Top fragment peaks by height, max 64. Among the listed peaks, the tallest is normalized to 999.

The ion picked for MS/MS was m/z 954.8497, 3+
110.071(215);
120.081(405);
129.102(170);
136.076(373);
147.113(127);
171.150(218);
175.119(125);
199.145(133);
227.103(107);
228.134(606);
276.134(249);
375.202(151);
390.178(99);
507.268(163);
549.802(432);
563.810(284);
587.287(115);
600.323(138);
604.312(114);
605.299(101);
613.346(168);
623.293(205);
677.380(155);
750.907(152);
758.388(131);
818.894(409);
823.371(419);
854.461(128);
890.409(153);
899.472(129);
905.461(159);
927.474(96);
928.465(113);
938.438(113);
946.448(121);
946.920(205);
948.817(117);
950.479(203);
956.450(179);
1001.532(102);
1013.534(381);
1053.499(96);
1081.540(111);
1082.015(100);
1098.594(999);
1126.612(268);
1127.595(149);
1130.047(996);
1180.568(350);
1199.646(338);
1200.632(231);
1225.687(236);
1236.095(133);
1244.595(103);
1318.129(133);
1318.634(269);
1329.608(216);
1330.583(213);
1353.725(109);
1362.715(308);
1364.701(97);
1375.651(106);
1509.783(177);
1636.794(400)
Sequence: VVTQDKDINIVQFYTPFGEHLGTLK (probable)
Formula: C132H204N32O39 | Monoisotopic mass: 2861.4963 Da | Intensity explained: 51% | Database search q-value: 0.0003 | Residues the ladder does not order: T3-I8, G18-L24
Assigned peaks: immonium H (110.071); immonium F (120.081); y1-H2O (129.102); immonium Y (136.076); y1 (147.113); a2 (171.150); b2 (199.145); internal IN (228.134); internal QF (276.134); internal VQF (375.202); b9(2+) (507.268); y10(2+) (549.802); b10(2+) (563.810); y11(2+) (600.323); b11(2+) (613.346); b12(2+) (677.380); b13(2+) (750.907); y8 (854.461); b8 (899.472); y9 (1001.532); b9 (1013.534); y10 (1098.594); b10 (1126.612); y11 (1199.646); b11 (1225.687); b12 (1353.725); y12 (1362.715); y13 (1509.783)

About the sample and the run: The sample originates from Mus musculus. The sample: material: primary myoblasts; genotype: floxed control (Tnf flox); time: 2 days differentiation; extract: nuclear protein fraction. Cleaved with trypsin. Fragmentation by HCD; spectra measured on Orbitrap Exploris 480.